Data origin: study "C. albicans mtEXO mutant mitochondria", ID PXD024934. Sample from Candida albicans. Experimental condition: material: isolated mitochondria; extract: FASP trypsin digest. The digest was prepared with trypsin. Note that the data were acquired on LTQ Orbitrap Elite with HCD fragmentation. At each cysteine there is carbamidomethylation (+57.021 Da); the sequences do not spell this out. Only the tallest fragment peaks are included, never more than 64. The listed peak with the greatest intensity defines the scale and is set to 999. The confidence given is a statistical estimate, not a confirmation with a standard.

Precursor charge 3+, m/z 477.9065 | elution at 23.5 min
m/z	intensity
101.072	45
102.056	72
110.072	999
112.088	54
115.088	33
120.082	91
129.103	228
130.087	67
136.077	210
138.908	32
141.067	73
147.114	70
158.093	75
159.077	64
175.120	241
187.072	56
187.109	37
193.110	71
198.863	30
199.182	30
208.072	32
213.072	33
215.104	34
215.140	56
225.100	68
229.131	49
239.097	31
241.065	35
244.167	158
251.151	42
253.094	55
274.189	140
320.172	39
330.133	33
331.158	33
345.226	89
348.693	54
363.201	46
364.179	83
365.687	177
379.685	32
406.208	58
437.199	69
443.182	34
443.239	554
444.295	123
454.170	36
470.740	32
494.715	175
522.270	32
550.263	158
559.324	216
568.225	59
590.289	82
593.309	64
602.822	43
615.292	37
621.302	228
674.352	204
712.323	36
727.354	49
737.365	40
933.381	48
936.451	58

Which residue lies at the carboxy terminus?
R, that is, arginine.

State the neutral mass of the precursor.
(m/z − 1.00728) × 3 = 1430.698 Da.

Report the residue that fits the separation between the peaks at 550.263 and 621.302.
Between the peaks lies a gap of 71.039, matching alanine (A), for which the residue mass is 71.037.

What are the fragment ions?
102.056 (imm E), 110.072 (imm H), 112.088 (imm R-NH3), 136.077 (imm Y), 158.093 (y(1)-NH3), 175.120 (y(1)), 187.109 (int. DV-CO), 215.104 (int. DV), 225.100 (int. HD-CO), 229.131 (y(2)-NH3), 253.094 (int. HD), 320.172 (b(2)), 330.133 (int. DDV), 345.226 (y(3)), 379.685 (b(6)++), 406.208 (y(7)++), 437.199 (b(7)++), 444.295 (y(4)), 494.715 (b(8)++), 522.270 (a(4)), 550.263 (b(4)), 559.324 (y(5)), 593.309 (a(5)), 621.302 (b(5)), 674.352 (y(6))

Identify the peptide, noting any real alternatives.
YRTEAHDDVVAR (0.99)

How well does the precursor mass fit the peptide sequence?
Calculated m/z 477.9040 implies an error of +5.2 ppm.